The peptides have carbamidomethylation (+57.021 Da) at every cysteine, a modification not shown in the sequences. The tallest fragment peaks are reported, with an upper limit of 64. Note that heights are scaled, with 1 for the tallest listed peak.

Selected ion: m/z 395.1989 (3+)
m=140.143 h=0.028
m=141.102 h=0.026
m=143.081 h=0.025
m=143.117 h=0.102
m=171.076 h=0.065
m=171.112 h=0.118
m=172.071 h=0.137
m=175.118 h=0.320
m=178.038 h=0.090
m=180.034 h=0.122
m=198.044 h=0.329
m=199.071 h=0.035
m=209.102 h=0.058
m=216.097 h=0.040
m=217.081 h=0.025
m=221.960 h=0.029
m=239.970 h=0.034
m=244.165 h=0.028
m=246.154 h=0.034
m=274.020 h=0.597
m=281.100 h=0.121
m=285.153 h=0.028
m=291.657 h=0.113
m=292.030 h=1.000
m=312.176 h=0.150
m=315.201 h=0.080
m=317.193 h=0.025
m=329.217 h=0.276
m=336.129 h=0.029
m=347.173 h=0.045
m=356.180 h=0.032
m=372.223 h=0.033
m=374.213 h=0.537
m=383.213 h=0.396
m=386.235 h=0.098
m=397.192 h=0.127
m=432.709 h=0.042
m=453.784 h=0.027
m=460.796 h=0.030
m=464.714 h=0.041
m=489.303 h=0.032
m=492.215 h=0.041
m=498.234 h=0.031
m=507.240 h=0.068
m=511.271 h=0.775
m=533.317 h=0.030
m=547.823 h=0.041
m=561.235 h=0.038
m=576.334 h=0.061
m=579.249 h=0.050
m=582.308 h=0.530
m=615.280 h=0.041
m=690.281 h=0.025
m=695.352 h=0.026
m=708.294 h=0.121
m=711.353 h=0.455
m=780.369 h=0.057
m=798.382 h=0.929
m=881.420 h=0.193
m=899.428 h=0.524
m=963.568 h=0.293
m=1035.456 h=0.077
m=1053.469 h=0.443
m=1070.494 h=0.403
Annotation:
ion	m/z
y8	798.38
y5	511.27
y4	374.21
y6	582.31
y9	899.43
y7	711.35
y11-NH3	1053.47
y11	1070.49
y1	175.12
y9-H2O	881.42
int GN	172.07
b2	171.11
y6^2+	291.66
a2	143.12
y10^2+	507.24
int AH	209.10
y8-H2O	780.37
y7-H2O^2+	347.17
int NT	216.10
int SE-H2O	199.07
y2	246.15
y7^2+	356.18
y10-H2O^2+	498.23
b3	285.15
y3	317.19
int SE	217.08
int AA	143.08
Candidates:
1. LGNTSEAHGAAR (confidence 99%)
Mass error: +0.6 ppm | Intensity explained: 57% | Observed mass: 1182.575 Da

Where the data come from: Taxon: Homo sapiens. Experimental condition: material: kidney glomeruli (laser-microdissected, FFPE biopsy); clinical group: control (time zero kidney transplant). Cleaved with trypsin. The instrument in this experiment was Q Exactive.